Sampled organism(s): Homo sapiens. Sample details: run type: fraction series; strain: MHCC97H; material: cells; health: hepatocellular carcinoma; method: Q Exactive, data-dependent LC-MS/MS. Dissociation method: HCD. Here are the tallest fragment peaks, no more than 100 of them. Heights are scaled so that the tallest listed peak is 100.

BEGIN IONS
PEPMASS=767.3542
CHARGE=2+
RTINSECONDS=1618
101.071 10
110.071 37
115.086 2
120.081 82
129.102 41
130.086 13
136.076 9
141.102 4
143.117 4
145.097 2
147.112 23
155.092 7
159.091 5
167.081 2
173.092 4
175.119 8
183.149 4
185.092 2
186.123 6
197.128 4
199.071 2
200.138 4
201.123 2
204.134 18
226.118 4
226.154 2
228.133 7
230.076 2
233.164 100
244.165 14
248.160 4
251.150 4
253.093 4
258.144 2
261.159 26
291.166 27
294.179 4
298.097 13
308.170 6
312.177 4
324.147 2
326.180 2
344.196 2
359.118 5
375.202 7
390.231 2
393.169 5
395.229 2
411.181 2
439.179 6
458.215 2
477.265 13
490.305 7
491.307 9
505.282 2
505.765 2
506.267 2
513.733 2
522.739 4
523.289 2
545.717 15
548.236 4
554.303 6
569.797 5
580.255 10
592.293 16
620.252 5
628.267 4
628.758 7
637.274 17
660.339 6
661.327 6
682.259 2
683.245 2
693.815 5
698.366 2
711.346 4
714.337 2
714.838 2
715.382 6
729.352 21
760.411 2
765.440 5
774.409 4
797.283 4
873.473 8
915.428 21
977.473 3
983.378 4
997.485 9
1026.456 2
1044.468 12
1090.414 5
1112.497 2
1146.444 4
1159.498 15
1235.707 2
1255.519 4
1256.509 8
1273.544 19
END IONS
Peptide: FINN[Deamidated]EWHDSVSGK - confident
Elemental formula: C68H96N18O23; Explained intensity: 68%; Bond coverage: 12 of 12; Source protein: Aldehyde dehydrogenase 1A1 (ALDH1A1, P00352); Measured neutral mass: 1532.694 Da; Residues whose order the peaks leave open: none
Explained peaks: 233.164 a2 | 120.081 imm F | 129.102 y1-H2O | 110.071 imm H | 291.166 y3 | 261.159 b2 | 147.112 y1 | 729.352 y7 | 915.428 y8 | 1273.544 y11 | 204.134 y2 | 637.274 y11^2 | 592.293 y6 | 1159.498 y10 | 477.265 y5 | 130.086 y1-NH3 | 1044.468 y9 | 580.255 y10^2 | 1256.509 y11-NH3 | 228.133 int. IN | 628.758 y11-NH3^2 | 375.202 b3 | 186.123 y2-H2O | 159.091 imm W | 359.118 int. NN[Deamidated]E | 693.815 y12^2 | 1255.519 y11-H2O | 253.093 int. HD | 628.267 y11-H2O^2 | 711.346 y7-H2O | 522.739 y9^2 | 200.138 int. IN-CO | 324.147 int. WH | 458.215 y8^2 | 230.076 int. NN[Deamidated] | 390.231 y4 | 513.733 y9-H2O^2 | 1026.456 y9-H2O